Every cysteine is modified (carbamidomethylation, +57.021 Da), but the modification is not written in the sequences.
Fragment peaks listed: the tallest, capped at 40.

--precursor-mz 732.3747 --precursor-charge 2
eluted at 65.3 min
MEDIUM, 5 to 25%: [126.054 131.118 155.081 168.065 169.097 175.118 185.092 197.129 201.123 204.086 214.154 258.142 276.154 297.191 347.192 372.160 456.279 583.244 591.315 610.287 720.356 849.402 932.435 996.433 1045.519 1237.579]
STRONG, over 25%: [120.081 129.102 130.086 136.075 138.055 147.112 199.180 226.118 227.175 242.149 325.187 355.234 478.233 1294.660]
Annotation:
ion	m/z
y(1)	147.112
y(2)	276.154
y(3)	347.192
y(4)	478.233
y(5)	591.315
y(6)	720.356
y(7)	849.402
y(8)	996.433
y(10)	1237.579
b(2)	227.175
b(3)	355.234
y(1)-H2O	129.102
y(1)-NH3	130.086
y(2)-H2O	258.142
y(8)-CH4SO	932.435
y(9)-CH4SO	1045.519
y(10)-H2O++	610.287
a(2)	199.180
Candidate: LIQLM[+15.9949]EEIMAEK
How sure: 0.99
Lower-ranked matches: n/a
Molecular formula: C63H110N14O21S2
Theoretical neutral mass: 1462.7411 Da
Cleavages seen: 10 of 11
Protein match: Probable ATP-dependent RNA helicase DDX17 (Ddx17, Q501J6)
Protein positions: 327-338
Protein's organism: Mus musculus

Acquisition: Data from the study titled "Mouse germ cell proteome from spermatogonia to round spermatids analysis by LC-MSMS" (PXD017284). Sample: Mus musculus. Recorded for this sample: material: male germ cells; fraction: fraction 3. The protein sample was treated with trypsin for digestion. Instrument used: Q Exactive HF. Fragmentation used: HCD.